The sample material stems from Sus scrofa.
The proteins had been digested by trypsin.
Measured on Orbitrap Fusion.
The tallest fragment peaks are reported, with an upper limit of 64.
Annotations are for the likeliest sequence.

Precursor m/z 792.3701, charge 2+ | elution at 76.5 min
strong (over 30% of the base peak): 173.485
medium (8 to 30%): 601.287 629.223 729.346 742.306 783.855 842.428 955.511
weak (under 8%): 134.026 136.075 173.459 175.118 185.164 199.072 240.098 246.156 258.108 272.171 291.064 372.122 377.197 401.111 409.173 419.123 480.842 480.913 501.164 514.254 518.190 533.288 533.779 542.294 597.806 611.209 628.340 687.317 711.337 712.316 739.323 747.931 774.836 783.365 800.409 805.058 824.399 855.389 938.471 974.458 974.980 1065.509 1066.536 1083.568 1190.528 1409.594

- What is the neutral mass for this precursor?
  Take the m/z, subtract 1.00728, multiply what remains by 2, and you get 1582.726 Da.

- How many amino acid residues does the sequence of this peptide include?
  13 residues in total.

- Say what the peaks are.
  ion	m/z
y1	175.12
y2	246.16
y3	377.20
y4	514.25
y5	601.29
y6	729.35
y7	842.43
y8	955.51
y9	1083.57
y9(2+)	542.29
y11(2+)	687.32
b3	372.12
b4	501.16
b5	629.22
b6	742.31
b7	855.39
y6-H2O	711.34
y6-NH3	712.32
y9-NH3	1066.54
y9-H2O(2+)	533.29
y9-NH3(2+)	533.78
y10-H2O(2+)	597.81
b5-H2O	611.21
precursor-H2O(2+)	783.37
precursor-NH3(2+)	783.86
internal EQ-H2O	240.10
internal EQ	258.11
internal C[Carboxymethyl]E	291.06
internal C[Carboxymethyl]EQ-H2O	401.11
internal C[Carboxymethyl]EQ	419.12
internal VC[Carboxymethyl]EQ	518.19

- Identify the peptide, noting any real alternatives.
  [Gln->pyro-Glu]-QVC[Carboxymethyl]EQLIQSHMAR
Confidence: very strong
Alternative assignments: -

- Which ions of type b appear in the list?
  b3, b4, b5, b6 and b7.

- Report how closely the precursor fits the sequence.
  The theoretical value, m/z 792.3689, yields a relative error of +1.5 ppm.

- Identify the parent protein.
  Collagen alpha-1(XIV) chain (A0A480LFD9), residues 1641 to 1653 (not unique: other genes encoding it, 26).